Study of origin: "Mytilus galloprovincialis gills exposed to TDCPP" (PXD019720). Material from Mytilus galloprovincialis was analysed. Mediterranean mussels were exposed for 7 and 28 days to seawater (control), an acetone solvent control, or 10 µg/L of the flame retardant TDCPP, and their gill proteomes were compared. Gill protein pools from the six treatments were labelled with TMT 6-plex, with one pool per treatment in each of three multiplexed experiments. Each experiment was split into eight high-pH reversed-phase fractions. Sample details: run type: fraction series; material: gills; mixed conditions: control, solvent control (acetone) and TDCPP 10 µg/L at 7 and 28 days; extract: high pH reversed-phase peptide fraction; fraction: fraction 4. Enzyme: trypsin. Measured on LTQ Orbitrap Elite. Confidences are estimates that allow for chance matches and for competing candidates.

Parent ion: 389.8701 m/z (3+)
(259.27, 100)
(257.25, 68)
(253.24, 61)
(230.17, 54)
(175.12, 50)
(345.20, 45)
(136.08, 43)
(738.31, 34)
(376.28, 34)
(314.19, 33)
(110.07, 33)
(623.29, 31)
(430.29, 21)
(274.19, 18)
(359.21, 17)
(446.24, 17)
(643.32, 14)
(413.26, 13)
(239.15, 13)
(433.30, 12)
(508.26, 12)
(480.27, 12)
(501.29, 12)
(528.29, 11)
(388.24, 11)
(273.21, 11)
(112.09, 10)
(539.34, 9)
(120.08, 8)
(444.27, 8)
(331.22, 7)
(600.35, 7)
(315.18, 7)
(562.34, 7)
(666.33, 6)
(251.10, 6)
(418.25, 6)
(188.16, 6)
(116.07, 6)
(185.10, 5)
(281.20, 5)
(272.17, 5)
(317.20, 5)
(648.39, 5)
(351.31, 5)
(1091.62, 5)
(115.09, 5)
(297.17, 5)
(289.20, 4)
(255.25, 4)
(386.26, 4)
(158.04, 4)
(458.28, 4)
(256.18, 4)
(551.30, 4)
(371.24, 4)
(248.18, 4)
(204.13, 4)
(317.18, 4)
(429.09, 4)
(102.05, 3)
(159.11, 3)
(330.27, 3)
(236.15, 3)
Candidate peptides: {"(+229.16)-DYDDVRR": "secure"}
Mass error: +0.2 ppm | Explained intensity: 40% | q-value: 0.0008 | Residues whose order the peaks leave open: none
Matched peaks:
112.09 imm R-NH3
136.08 imm Y
175.12 y1
230.17 whole tag
314.19 y2-NH3
317.20 a1
331.22 y2
345.20 b1
413.26 y3-NH3
430.29 y3
480.27 a2
508.26 b2
528.29 y4-NH3
623.29 b3
643.32 y5-NH3
738.31 b4